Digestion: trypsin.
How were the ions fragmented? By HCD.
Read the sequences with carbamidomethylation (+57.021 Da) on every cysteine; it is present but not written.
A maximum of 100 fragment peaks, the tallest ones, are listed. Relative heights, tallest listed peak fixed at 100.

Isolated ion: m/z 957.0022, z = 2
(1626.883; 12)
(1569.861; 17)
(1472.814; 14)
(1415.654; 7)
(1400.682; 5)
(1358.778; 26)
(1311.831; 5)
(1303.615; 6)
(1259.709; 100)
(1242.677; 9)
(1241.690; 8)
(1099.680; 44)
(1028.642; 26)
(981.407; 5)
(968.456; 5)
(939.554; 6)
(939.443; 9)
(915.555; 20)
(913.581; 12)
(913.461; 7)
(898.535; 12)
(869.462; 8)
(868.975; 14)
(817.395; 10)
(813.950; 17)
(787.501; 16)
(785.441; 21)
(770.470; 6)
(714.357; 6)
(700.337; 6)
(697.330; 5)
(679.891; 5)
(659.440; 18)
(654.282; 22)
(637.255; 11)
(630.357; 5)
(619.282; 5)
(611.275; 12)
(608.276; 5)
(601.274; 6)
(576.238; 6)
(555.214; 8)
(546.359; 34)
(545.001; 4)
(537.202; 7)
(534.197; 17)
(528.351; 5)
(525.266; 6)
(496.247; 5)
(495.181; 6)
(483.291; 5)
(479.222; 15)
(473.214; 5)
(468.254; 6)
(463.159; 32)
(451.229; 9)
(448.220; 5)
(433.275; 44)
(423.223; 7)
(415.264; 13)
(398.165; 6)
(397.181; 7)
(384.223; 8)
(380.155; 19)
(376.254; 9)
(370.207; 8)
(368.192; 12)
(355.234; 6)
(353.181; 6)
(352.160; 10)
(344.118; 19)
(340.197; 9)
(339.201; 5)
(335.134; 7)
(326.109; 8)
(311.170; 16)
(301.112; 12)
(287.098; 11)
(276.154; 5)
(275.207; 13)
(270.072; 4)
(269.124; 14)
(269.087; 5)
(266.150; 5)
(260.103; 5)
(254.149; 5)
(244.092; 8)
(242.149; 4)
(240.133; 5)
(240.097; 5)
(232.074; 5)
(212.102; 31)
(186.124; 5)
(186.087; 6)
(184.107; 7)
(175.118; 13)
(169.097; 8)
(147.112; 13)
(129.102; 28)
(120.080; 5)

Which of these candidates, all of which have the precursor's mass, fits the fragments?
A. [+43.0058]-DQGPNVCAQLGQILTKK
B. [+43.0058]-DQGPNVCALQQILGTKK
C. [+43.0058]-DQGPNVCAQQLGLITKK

[+43.0058]-DQGPNVCALQQILGTKK, option B. For the b and y ions, the match counts are 19 for A, 23 for B and 19 for C.

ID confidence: secure
Peaks accounted for: 1259.709 y11, 1099.680 y10, 433.275 y4, 546.359 y5, 212.102 int(PN), 129.102 y1-H2O, 1028.642 y9, 1358.778 y12, 654.282 b6, 785.441 y14++, 915.555 y8, 344.118 b3, 659.440 y6, 813.950 y15++, 1569.861 y14, 311.170 int(PNV), 787.501 y7, 868.975 y16-H2O++, 269.124 int(GPN), 1472.814 y13, 147.112 y1, 275.207 y2, 415.264 y4-H2O, 1626.883 y15, 368.192 int(GPNV), 898.535 y8-NH3, 287.098 b2, 637.255 b6-NH3, 376.254 y3, 1242.677 y11-NH3, 370.207 int(LQQ), 326.109 b3-H2O, 869.462 y16-NH3++, 555.214 b5, 1241.690 y11-H2O, 184.107 int(PN-CO), 537.202 b5-H2O, 397.181 int(QGPN), 770.470 y7-NH3, 355.234 int(QIL), 186.087 int(QG), 679.891 y12++, 260.103 int(VC), 473.214 int(CALQ), 981.407 b9-NH3, 269.087 b2-H2O, 483.291 int(LQQI), 630.357 y11++, 232.074 int(CA), 528.351 y5-H2O, 242.149 int(LQ), 270.072 b2-NH3